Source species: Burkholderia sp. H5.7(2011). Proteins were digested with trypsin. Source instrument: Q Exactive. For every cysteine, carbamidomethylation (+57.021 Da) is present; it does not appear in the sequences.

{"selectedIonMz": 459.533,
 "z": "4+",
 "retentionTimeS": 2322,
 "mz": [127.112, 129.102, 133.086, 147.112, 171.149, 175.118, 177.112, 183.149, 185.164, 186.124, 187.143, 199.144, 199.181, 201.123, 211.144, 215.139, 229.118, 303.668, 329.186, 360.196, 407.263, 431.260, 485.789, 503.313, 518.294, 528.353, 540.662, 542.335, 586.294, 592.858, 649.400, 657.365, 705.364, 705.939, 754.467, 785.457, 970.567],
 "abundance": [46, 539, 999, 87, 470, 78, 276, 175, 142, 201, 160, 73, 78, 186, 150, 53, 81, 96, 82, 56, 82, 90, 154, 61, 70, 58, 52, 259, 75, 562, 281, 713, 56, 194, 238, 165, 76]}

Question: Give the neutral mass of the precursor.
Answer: 1834.103 Da = 4 × (m/z − 1.00728).

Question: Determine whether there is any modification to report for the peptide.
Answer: No, none to report.

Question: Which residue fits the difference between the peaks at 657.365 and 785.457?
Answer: Measured gap 128.092 versus residue mass 128.095: a match to lysine (K).

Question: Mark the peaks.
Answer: a2 = 171.149; y1 = 175.118; internal-PL-CO = 183.149; internal-GK = 186.124; internal-IT-CO = 187.143; b2 = 199.144; internal-SL = 201.123; internal-PL = 211.144; internal-IT = 215.139; internal-VE = 229.118; y6²⁺ = 329.186; y3 = 360.196; y9²⁺ = 485.789; y14³⁺ = 503.313; y10²⁺ = 542.335; y11²⁺ = 592.858; y12²⁺ = 649.400; y6 = 657.365; y13²⁺ = 705.939; y14²⁺ = 754.467; y7 = 785.457; y9 = 970.567

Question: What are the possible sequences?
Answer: VVEPLITLGKKPSLANR
Conf.: secure, 99%

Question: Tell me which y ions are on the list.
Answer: y1, y3, y6, y7, y9, y10, y11, y12, y13 and y14.

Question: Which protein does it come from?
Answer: Large ribosomal subunit protein bL17 (rplQ, A0AAQ2BPJ2, Burkholderia cepacia), residues 47 to 63; number of other genes with the same peptide: 1.

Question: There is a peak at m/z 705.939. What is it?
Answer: The signal at m/z 705.939 corresponds to y13²⁺, namely the last 13 residues (LITLGKKPSLANR), charge 2+.